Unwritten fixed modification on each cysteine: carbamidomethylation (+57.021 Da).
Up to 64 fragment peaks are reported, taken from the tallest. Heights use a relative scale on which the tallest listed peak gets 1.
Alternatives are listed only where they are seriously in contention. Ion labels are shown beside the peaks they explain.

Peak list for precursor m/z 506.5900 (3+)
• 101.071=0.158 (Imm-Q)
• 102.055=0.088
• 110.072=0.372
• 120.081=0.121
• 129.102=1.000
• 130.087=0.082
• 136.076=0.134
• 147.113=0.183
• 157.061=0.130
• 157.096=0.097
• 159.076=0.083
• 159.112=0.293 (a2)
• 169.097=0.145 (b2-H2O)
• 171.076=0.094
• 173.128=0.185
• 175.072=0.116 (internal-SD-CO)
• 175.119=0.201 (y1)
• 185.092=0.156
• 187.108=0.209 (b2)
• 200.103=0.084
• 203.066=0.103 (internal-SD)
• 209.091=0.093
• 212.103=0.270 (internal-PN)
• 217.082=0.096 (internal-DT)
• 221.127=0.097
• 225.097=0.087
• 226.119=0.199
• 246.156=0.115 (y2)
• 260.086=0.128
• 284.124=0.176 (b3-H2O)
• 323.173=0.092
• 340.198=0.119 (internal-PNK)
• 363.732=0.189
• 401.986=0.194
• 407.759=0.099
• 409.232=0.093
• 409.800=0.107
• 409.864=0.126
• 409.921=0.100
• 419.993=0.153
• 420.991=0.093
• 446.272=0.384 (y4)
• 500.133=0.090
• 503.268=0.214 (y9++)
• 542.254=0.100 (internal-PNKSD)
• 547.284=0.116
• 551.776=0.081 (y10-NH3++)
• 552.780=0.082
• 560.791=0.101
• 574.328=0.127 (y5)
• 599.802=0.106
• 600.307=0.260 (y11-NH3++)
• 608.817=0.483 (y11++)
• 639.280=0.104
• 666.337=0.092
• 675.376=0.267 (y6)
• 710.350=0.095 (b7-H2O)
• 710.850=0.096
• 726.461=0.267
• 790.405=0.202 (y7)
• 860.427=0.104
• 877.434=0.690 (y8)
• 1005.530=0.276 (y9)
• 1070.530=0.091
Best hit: VSDPNKSDTQSIAR
Probability correct: 0.99
Molecular formula: C61H104N20O25 | Calculated monoisotopic mass: 1516.7481 Da | Error: +0.0 ppm | Backbone bonds with an ion: 10 of 13 | Protein: Glycerol-3-phosphate dehydrogenase (DPMN_189351, A0A9D4DUQ8) | Residues the ladder does not order: V1-S2, P4-N5, S11-I12

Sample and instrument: The biological source of the sample is Dreissena rostriformis bugensis. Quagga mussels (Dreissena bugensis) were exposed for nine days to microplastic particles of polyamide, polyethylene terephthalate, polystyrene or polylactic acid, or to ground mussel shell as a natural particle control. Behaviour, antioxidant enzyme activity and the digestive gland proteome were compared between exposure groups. The sample: material: digestive gland. Digestion: trypsin. The mass spectrometer was Q Exactive HF-X.